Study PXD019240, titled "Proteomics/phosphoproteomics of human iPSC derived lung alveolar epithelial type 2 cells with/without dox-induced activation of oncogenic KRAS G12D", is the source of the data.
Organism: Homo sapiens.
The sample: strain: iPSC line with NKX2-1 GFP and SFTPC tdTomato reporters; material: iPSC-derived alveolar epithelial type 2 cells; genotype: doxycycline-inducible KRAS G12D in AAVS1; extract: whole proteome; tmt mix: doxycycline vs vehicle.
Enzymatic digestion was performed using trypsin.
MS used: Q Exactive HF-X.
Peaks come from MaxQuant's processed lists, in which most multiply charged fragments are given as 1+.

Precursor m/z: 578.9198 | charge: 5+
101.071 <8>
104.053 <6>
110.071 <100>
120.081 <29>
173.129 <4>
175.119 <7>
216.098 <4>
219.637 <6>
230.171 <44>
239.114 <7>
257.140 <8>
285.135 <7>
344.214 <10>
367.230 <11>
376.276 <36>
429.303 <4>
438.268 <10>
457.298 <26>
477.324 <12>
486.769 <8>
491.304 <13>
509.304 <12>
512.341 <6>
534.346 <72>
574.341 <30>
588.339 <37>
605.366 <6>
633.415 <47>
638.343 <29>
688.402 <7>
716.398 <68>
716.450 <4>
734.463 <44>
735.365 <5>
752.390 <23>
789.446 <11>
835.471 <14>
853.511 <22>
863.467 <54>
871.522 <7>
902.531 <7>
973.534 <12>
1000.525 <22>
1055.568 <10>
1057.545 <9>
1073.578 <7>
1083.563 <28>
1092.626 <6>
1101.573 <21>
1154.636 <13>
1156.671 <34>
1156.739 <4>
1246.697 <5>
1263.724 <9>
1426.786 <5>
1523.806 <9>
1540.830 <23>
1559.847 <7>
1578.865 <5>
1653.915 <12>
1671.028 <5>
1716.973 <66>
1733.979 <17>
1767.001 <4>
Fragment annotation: {"376.276": "y1", "491.304": "y2", "367.230": "b1", "438.268": "b2", "219.637": "b2^2", "509.304": "b3", "638.343": "b4", "752.390": "b5", "1263.724": "b8", "1426.786": "b9", "1540.830": "b10", "1653.915": "b11", "1767.001": "b12", "574.341": "y3-64", "735.365": "b5-17", "1246.697": "b8-17", "1523.806": "b10-17", "512.341": "PGK(tmt) internal", "789.446": "PGK(tmt)YN internal", "902.531": "PGK(tmt)YNI internal", "104.053": "immonium M", "110.071": "immonium H", "230.171": "tag ion"}
Candidate: (tmt)-HAAENPGK(tmt)YNILGTNTIM(ox)DK(tmt)
Confidence: 0.99
Formula: C118[13C]12H211N30[15N]3O38S
Monoisotopic mass: 2889.5627 Da
Error: -0.0 ppm
Explained intensity: 35%
Backbone bonds with an ion: 12 of 19
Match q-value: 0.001
Protein: Heterogeneous nuclear ribonucleoprotein U (HNRNPU, Q00839)
Neutral mass: 2889.563 Da
Residues the ladder does not order: P6-K8, G13-M18